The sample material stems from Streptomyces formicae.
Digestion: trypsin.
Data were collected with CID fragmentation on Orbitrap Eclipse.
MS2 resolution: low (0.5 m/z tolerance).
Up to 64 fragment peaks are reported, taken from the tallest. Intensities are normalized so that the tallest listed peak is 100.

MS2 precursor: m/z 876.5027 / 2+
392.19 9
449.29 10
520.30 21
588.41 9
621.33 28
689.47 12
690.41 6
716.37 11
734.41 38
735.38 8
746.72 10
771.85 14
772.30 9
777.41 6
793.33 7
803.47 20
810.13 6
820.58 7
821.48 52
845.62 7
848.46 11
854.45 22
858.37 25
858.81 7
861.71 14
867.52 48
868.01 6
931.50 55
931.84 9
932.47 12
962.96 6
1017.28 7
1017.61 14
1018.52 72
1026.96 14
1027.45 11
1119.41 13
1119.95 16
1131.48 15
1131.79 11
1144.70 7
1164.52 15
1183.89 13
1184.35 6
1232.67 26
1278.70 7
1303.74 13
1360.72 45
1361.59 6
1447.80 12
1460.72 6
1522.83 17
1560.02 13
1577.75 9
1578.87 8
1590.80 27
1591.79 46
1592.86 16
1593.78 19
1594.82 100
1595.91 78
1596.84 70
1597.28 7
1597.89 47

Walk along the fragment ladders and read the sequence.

The 2+ precursor ion, m/z 876.5027, has neutral mass 1750.991 Da.

Start at 19.018 (water plus a proton) and follow the y series from the C-terminus:
y 588.41: +569.39 = perhaps H + K(+304.21) (order unknown)
y 735.38: +146.97 = F
y 931.50: +196.12 = perhaps P + V (order unknown)
y 1018.52: +87.02 = S
y 1131.48: +112.96 = L/I
y 1232.67: +101.19 = T
y 1303.74: +71.07 = A
y 1360.72: +56.98 = G
Mass difference, last y ion to MH+: 391.28 = S with the terminal +304.21

Starting from a proton (1.007), the b series reads from the N-terminus:
b1 392.19: +391.18 = S with the terminal +304.21
b2 449.29: +57.10 = G
b3 520.30: +71.01 = A
b4 621.33: +101.03 = T
b5 734.41: +113.08 = L/I
b6 821.48: +87.07 = S
b8 1017.61: +196.13 = perhaps P + V (order unknown)
b9 1164.52: +146.91 = F
b10 1278.70: +114.18 = N
b 1577.75: +299.05 = perhaps L/I + W (order unknown)
MH+ - H2O - last b ion: 156.24 = R

Reading, N- to C-terminus: [TMTpro]-SGATLS[196.13 Da]FN[299.05 Da]R (unresolved stretches are given as masses). Mass does not tell L from I, so L stands for either.

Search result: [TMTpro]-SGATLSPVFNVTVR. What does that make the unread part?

196.13 Da is PV, whose residues add up to 196.121.
299.05 Da is VTV, whose residues add up to 299.185.
The peptide's calculated mass is 1750.990 Da.

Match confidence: 99%
Peak assignments: 588.41 -> y5; 735.38 -> y6 +F; 931.50 -> y8 +PV; 1018.52 -> y9 +S; 1131.48 -> y10 +L; 1232.67 -> y11 +T; 1303.74 -> y12 +A; 1360.72 -> y13 +G; 392.19 -> b1 +[TMTpro]-S; 449.29 -> b2 +G; 520.30 -> b3 +A; 621.33 -> b4 +T; 734.41 -> b5 +L; 821.48 -> b6 +S; 1017.61 -> b8 +PV; 1164.52 -> b9 +F; 1278.70 -> b10 +N; 1577.75 -> b13 +VTV; 716.37 -> b5-18; 803.47 -> b6-18; 1460.72 -> b12-18; 793.33 -> a6; 867.52 -> precursor-18(2+); 1361.59 -> y13 iso1; 1578.87 -> b13 iso1